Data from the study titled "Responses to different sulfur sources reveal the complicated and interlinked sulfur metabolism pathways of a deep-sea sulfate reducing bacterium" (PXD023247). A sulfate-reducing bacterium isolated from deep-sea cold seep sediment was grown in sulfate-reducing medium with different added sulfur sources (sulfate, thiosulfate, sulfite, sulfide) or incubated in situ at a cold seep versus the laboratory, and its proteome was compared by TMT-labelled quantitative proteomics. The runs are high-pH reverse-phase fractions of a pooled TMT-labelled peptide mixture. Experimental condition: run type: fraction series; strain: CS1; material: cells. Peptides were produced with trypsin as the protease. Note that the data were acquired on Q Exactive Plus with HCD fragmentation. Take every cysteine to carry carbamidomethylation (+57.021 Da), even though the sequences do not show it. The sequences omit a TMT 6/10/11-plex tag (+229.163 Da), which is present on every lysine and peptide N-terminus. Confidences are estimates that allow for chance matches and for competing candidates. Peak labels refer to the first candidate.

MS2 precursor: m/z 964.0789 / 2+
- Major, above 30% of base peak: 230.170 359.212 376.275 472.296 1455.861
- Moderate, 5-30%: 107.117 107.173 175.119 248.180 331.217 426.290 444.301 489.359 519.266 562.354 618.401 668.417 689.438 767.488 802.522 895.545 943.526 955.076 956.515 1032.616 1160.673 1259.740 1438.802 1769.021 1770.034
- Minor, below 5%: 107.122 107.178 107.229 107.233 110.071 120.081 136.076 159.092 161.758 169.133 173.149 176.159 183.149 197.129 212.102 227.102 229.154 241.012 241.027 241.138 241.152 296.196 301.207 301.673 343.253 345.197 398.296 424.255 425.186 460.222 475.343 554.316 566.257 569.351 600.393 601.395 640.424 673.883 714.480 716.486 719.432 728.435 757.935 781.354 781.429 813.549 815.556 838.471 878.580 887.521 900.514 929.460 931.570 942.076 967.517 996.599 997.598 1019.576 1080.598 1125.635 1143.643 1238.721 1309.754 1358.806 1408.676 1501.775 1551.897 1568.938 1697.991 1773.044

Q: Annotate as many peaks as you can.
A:
  376.275 y1 +K
  489.359 y2 +L
  618.401 y3 +E
  689.438 y4 +A
  802.522 y5 +L
  931.570 y6 +E
  1032.616 y7 +T
  1160.673 y8 +Q
  1259.740 y9 +V
  1358.806 y10 +V
  1455.861 y11 +P
  728.435 y11++
  1568.938 y12 +I
  359.212 b1 +E
  472.296 b2 +I
  569.351 b3 +P
  668.417 b4 +V
  767.488 b5 +V
  895.545 b6 +Q
  996.599 b7 +T
  1125.635 b8 +E
  1238.721 b9 +L
  1309.754 b10 +A
  1438.802 b11 +E
  1551.897 b12 +L
  600.393 y3-H2O
  1143.643 y8-NH3
  719.432 y11-H2O++
  331.217 a1
  444.301 a2
  640.424 a4
  955.076 parent-H2O++
  169.133 internal PV-CO
  197.129 internal PV
  296.196 internal PVV
  424.255 internal PVVQ
  230.170 tag ion
  997.598 b7 isotope

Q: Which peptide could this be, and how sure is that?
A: EIPVVQTELAELK
Estimated probability: 99%

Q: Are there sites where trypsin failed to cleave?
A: No, none.

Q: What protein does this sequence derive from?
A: Polysaccharide chain length determinant protein (DQK91_12440, A0A6P1ZFQ5), residues 345 to 357 (other genes whose proteins hold it: 1).

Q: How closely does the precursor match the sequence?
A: The theoretical value, m/z 964.0794, yields a relative error of -0.6 ppm.

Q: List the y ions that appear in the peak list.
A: y1, y2, y3, y4, y5, y6, y7, y8, y9, y10, y11 and y12.